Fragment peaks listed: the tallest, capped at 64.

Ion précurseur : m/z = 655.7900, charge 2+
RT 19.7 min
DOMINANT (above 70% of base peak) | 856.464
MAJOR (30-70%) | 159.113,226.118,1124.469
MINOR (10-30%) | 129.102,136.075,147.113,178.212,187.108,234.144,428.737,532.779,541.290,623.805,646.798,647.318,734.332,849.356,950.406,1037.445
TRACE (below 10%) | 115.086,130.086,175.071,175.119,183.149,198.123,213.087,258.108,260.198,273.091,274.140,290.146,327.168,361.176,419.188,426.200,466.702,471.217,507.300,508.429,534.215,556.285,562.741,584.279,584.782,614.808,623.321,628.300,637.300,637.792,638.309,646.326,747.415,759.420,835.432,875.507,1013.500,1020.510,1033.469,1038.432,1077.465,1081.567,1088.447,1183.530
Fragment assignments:
  175.12 y1 +R
  290.15 y2 +D
  419.19 y3 +E
  534.22 y4 +D
  734.33 y6 +SL
  849.36 y7 +D
  950.41 y8 +T
  1037.45 y9 +S
  1124.47 y10 +S
  562.74 y10(2+)
  187.11 b2 +SV
  274.14 b3 +S
  361.18 b4 +S
  466.70 y8-18(2+)
  159.11 a2
  1038.43 y9 M+1
Interpretation: SVSSTDSLDEDR (very strong)
Modifications: none; Precursor mass error: +1.6 ppm; Explained intensity: 34%; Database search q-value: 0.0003; Measured neutral mass: 1309.565 Da; Termini: one end was not made by the enzyme; Order not fixed by the main ion series: S1-V2, S7-L8

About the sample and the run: The sample: run type: standard; material: synthetic tryptic peptide pool. Run on Orbitrap Fusion ETD, fragmented with HCD. The peptides are synthetic standards.